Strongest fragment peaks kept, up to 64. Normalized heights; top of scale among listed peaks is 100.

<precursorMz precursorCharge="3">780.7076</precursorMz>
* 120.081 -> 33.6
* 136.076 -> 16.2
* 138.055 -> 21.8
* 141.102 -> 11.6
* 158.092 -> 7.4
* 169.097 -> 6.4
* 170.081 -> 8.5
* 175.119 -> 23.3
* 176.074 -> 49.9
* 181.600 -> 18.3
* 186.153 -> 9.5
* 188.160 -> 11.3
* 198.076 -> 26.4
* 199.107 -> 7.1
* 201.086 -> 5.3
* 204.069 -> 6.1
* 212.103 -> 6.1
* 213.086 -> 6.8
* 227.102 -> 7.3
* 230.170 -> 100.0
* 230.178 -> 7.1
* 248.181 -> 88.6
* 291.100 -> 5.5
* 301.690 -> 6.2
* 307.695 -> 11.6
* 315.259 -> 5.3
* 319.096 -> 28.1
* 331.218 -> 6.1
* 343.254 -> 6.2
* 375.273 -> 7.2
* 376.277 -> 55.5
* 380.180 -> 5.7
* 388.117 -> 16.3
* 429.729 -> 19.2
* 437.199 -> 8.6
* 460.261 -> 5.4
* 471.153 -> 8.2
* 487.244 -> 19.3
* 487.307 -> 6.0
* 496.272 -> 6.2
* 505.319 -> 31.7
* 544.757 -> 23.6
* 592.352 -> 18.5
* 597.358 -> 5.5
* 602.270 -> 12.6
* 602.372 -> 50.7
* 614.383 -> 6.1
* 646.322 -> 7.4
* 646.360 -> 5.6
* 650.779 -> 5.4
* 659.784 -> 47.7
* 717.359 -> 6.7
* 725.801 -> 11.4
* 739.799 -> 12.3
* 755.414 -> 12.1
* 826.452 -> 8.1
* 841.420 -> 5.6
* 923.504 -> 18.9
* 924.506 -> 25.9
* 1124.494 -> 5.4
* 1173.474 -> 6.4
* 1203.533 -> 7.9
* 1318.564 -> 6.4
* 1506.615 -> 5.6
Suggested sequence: (tmt)-LRDEDDDDDC(cam)FIPEK(tmt)
Confidence: 99%
Could also be: n/a
Modifications: a TMT 6/10/11-plex tag on the N-terminus, carbamidomethylation on C10 and a TMT 6/10/11-plex tag on K15
Error: +0.7 ppm
Cleavages seen: 11 of 14
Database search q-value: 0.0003
Precursor neutral mass: 2339.101 Da
Order not fixed by the main ion series: R2-D3, E4-D5, F11-I12
Fragment assignments: 120.081 is F immonium; 230.170 is tag ion; 301.690 is y3²⁺; 307.695 is b3²⁺; 315.259 is a1; 343.254 is b1; 376.277 is y1; 429.729 is b5²⁺; 487.244 is b6²⁺; 487.307 is y2-H2O; 505.319 is y2; 544.757 is b7²⁺; 597.358 is b3-NH3; 602.270 is b8²⁺; 602.372 is y3; 614.383 is b3; 650.779 is b9-H2O²⁺; 659.784 is b9²⁺; 739.799 is b10²⁺; 841.420 is b5-NH3; 1203.533 is b8; 1318.564 is b9
Likely also present: (tmt)-SAEEAYEDMMR, 2+, precursor 780.85. Ions: 175.119 is y1; 437.199 is y3; 646.322 is b4; 717.359 is b5; 1124.494 is b8

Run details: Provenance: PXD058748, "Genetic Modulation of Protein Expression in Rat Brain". Origin (species): Rattus norvegicus. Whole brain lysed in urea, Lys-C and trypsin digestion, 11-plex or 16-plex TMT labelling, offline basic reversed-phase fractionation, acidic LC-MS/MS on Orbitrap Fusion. Sample conditions: material: whole brain. Protease used: trypsin. Fragmentation was carried out by HCD, with Orbitrap Fusion as the instrument.